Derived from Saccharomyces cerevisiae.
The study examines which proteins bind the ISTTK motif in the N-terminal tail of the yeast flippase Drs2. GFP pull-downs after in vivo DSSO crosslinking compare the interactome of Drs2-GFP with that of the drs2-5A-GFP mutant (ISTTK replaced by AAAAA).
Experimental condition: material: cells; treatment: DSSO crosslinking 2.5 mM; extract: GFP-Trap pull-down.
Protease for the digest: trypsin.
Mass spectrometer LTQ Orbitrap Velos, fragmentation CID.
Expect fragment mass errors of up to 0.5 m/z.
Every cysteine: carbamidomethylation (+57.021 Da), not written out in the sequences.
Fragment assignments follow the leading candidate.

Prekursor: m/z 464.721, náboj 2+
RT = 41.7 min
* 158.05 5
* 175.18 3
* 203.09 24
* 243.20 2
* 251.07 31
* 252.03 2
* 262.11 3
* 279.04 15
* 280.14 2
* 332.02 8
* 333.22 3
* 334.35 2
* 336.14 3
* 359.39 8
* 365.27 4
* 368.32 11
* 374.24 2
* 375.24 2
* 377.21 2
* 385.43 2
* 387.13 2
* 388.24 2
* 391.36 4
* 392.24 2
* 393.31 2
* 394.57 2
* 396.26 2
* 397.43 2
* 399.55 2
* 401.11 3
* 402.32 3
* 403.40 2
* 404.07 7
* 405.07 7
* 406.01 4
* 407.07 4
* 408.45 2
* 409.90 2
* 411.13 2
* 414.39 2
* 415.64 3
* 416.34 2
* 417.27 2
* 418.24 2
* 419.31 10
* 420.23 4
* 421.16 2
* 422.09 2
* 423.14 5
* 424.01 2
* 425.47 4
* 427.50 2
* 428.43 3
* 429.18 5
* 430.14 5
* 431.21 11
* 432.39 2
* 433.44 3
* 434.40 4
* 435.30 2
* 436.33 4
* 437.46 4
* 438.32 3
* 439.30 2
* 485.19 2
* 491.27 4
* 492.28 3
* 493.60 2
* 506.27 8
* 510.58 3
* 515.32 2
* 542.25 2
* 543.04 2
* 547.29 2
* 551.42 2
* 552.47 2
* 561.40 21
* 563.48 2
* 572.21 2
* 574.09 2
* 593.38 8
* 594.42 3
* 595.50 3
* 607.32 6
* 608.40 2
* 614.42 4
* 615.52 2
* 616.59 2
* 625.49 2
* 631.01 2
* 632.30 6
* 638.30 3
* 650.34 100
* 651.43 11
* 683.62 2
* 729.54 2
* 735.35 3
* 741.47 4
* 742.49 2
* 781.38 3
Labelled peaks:
175.18 y1
251.07 a2
279.04 b2
336.14 b3
419.31 y3
423.14 b4
424.01 b4 isotope
506.27 y4
593.38 y5
594.42 y5 isotope
607.32 b6
608.40 b6 isotope
632.30 y6-H2O
650.34 y6
651.43 y6 isotope
781.38 y7
Top candidate: FMGSSPFR
Assignment confidence: 99%
PTMs: none | Molecular formula: C42H61N11O11S | Monoisotopic mass: 927.4273 Da | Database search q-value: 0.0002 | Source protein: Protein EMP46 (EMP46, Q12396) | Residues the ladder does not order: none